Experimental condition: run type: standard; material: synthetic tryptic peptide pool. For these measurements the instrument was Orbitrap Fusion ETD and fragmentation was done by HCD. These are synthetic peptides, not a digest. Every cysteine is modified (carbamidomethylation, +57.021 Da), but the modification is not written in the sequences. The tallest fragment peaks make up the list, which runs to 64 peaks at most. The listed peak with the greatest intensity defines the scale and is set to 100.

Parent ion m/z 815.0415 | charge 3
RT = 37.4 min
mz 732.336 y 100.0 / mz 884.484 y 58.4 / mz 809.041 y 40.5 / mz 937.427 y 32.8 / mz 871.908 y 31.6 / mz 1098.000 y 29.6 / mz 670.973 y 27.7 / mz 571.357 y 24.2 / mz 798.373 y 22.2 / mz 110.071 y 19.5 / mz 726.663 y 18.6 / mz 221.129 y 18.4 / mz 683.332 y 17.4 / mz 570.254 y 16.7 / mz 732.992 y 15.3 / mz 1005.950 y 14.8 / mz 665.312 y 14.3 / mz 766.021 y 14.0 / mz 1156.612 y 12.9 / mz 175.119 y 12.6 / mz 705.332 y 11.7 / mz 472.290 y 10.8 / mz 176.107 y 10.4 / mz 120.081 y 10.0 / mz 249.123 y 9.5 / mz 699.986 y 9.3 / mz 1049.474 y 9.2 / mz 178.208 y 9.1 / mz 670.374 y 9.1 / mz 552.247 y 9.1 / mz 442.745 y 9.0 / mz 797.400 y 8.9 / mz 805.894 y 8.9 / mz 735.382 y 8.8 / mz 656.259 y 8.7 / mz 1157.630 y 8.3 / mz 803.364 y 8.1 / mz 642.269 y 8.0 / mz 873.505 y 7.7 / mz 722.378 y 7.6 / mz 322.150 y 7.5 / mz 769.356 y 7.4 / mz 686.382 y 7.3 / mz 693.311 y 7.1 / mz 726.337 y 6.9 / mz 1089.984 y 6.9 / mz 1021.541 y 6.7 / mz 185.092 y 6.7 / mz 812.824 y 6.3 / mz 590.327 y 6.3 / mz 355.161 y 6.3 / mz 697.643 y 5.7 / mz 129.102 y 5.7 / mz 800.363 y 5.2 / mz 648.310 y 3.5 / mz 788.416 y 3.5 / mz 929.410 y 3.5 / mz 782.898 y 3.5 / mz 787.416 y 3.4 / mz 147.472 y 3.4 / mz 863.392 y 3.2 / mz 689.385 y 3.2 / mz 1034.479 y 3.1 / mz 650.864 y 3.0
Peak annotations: 175.12 y1+ +R, 472.29 y4+ +PSI, 571.36 y5+ +V, 686.38 y6+ +D, 884.48 y8+ +PT, 442.75 y8++, 1021.54 y9+ +H, 648.31 y11++ +CN, 705.33 y12++ +N, 798.37 y13++ +W, 871.91 y14++ +F, 937.43 y15++ +M, 1005.95 y16++ +H, 1049.47 y17++ +S, 699.99 y17+++, 1098.00 y18++ +P, 732.34 y18+++, 766.02 y19+++ +T, 249.12 b2+ +FT, 863.39 y14-NH3++, 221.13 a2+, 809.04 parent-H2O+++, 185.09 internal PS, 322.15 internal PSH, 110.07 imm. H, 120.08 imm. F
Assignment: FTPSHMFWNCNHPTDVPSIR (prob. 0.99)
PTMs: only the fixed ones
Molecular formula: C109H155N31O30S2
Bond coverage: 15 of 19
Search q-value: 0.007
Observed mass: 2442.103 Da
Residues whose order the peaks leave open: C10-N11, P13-T14, P17-I19